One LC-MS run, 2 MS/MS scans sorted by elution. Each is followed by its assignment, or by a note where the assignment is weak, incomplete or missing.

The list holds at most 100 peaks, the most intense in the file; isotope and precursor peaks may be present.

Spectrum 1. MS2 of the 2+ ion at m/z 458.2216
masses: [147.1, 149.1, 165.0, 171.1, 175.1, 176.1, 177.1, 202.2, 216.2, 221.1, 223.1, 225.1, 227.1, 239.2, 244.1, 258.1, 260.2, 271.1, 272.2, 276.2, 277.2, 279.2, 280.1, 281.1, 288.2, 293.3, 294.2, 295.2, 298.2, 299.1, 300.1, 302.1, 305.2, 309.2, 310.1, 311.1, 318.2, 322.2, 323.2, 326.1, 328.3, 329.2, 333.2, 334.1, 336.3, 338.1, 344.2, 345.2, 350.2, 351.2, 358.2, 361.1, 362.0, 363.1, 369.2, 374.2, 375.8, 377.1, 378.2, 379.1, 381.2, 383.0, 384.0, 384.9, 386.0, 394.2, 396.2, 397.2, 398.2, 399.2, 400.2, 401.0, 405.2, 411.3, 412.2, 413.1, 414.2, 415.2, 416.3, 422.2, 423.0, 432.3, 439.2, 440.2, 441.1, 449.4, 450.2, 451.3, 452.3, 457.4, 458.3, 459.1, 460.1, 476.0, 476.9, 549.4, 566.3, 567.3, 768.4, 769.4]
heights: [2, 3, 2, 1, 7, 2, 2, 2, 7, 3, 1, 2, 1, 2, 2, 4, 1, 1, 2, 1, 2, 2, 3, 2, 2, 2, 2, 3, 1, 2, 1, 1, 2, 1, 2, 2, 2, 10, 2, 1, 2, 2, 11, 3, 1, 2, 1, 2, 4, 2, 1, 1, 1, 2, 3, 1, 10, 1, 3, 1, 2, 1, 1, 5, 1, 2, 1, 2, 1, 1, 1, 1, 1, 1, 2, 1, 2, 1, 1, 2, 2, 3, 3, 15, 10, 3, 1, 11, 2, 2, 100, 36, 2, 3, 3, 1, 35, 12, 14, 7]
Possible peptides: no peptide assigned

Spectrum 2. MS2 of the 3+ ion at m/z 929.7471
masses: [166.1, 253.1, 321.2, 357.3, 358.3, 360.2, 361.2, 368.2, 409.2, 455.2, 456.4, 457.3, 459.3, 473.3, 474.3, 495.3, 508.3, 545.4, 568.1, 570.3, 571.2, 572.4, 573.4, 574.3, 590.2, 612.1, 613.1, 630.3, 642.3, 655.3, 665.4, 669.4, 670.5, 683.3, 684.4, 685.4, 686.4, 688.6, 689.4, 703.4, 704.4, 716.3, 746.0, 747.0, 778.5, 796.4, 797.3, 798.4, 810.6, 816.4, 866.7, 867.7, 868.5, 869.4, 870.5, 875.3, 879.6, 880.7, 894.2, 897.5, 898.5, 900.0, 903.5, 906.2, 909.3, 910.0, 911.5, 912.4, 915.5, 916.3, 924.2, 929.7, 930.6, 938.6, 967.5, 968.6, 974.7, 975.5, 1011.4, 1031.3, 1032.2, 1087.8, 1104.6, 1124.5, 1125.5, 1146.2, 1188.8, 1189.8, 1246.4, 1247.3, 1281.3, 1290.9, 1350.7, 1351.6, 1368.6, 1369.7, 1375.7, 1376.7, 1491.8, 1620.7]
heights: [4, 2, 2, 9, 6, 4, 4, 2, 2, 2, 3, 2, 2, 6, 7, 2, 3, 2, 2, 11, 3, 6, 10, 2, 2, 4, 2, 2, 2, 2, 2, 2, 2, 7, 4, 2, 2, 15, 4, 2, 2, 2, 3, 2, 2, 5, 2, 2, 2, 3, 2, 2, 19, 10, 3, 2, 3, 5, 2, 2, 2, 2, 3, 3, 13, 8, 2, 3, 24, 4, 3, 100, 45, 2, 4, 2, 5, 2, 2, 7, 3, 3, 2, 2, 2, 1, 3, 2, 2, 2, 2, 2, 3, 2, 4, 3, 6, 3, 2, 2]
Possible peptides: no confident match

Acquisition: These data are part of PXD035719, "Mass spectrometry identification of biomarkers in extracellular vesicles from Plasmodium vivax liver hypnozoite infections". Plasma EVs isolated by size-exclusion chromatography, digested with PreOmics kit, analysed on EASY-nLC 1200 with Orbitrap Fusion Lumos, DDA, 90 min gradient. The sample: material: plasma extracellular vesicles. Protease: trypsin. Fragmentation was carried out by HCD, with Orbitrap Fusion Lumos as the instrument. Fragment tolerance: 0.5 m/z.